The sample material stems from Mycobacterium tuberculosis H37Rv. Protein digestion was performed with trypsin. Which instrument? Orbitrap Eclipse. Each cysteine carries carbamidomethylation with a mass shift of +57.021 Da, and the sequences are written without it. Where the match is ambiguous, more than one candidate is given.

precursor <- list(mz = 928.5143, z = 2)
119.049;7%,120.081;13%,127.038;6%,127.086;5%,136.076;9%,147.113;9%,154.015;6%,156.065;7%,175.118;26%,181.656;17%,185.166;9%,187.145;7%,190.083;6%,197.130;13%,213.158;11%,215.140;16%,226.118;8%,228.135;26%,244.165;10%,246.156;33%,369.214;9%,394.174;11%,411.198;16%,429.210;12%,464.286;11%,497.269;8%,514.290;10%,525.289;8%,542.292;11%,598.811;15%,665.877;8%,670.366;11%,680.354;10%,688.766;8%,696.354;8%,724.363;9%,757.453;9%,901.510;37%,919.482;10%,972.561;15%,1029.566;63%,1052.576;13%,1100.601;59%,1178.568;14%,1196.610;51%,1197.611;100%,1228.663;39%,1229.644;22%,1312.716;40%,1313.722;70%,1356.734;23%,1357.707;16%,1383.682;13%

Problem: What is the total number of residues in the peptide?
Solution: The peptide has 19 residues.

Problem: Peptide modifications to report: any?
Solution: No.

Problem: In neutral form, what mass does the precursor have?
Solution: Take the m/z, subtract 1.00728, multiply what remains by 2, and you get 1855.014 Da.

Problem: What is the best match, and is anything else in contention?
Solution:
1. LTLTAQQAGAGGVTLLDAR	secure, 99%

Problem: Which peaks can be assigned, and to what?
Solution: {"1029.566": "y11", "1100.601": "y12", "1228.663": "y13", "901.510": "y9", "246.156": "y2", "175.118": "y1", "1356.734": "y14", "215.140": "b2", "972.561": "y10", "197.130": "b2-H2O", "429.210": "internal TAQQ", "542.292": "y12-NH3++", "187.145": "a2"}

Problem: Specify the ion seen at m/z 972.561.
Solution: It is y10 at m/z 972.561: the last 10 residues (AGGVTLLDAR), charge 1+.

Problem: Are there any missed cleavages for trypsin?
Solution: None present.

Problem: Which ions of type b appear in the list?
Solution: b2.